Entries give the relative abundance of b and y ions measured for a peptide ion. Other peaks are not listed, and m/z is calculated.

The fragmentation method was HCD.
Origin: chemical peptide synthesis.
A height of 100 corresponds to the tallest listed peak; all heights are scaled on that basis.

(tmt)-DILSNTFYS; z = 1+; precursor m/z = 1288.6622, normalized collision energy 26
1183.620[100] b8
1020.556[87] b7
873.488[58] b6
571.365[49] b3
772.440[34] b5
658.397[28] b4
458.281[24] b2
345.197[13] b1
944.472[2] y8
831.388[1] y7

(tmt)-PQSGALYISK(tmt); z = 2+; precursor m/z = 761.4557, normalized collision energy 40
463.308[100] y2
670.372[99] b5
783.456[80] b6
376.276[75] y1
455.282[57] b2
599.335[48] b4
946.520[48] b7
576.392[42] y3
739.455[38] y4
542.314[28] b3
852.539[18] y5
1059.604[15] b8
980.598[11] y7
1067.630[11] y8
923.576[6] y6
327.223[4] b1
598.348[3] y9^2
1146.636[3] b9

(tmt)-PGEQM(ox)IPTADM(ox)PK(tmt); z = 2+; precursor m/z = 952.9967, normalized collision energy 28
620.364[100] y3
473.328[62] y2
901.465[62] b6
1004.528[50] y7
1285.630[50] b10
513.287[38] b3
788.381[25] b5
376.276[12] y1
641.346[12] b4

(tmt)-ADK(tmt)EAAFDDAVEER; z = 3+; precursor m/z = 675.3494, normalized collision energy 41
711.369[100] b9^2
175.119[84] y1
304.162[79] y2
603.310[76] y5
416.234[47] b2
718.337[36] y6
451.771[34] b4^2
522.808[34] b6^2
487.290[31] b5^2
653.856[28] b8^2
746.888[25] b10^2
301.207[14] b1
804.907[10] y12^2
1122.506[10] y10
596.342[9] b7^2
433.204[7] y3
833.364[7] y7
980.432[7] y8
1051.469[7] y9
532.273[6] y4
387.250[5] b3^2
1251.549[4] y11
796.422[3] b11^2
925.465[3] b13^2
860.943[2] b12^2
862.420[2] y13^2
902.535[2] b4
973.572[2] b5
1421.731[2] b9
1044.609[1] b6